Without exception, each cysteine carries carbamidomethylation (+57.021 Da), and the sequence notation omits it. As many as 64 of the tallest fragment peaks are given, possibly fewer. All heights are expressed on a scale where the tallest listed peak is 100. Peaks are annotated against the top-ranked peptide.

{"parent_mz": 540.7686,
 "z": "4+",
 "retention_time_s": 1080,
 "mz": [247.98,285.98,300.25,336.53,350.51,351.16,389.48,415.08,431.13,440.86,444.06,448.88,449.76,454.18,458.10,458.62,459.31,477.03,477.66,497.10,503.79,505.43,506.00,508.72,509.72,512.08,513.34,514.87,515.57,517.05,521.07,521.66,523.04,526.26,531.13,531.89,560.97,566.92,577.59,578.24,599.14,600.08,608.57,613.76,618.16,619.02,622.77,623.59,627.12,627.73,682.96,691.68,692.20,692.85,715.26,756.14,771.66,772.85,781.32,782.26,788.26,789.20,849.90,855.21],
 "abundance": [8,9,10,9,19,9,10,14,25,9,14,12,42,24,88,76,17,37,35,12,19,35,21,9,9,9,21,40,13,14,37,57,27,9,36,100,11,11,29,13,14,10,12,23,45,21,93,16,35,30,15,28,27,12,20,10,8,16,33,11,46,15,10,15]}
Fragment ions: 247.98 -> y2 +TK, 506.00 -> y4 +EE, 781.32 -> y14 2+, 458.10 -> b4, 521.66 -> b10 2+
Peptide matches:
  SEIQAALEEAEGALELEETK | 90%
Modifications: none
Elemental formula: C91H150N22O38
Share of listed intensity explained: 13%
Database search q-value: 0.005
From protein: Myosin-7B (MYH7B, A7E2Y1)
Protein's organism: Homo sapiens
Observed mass: 2159.045 Da

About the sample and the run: Source species: Homo sapiens. The protein sample was treated with trypsin for digestion. The mass spectrometer was LTQ Orbitrap Velos. Fragment masses are of low resolution, good to about 0.5 m/z.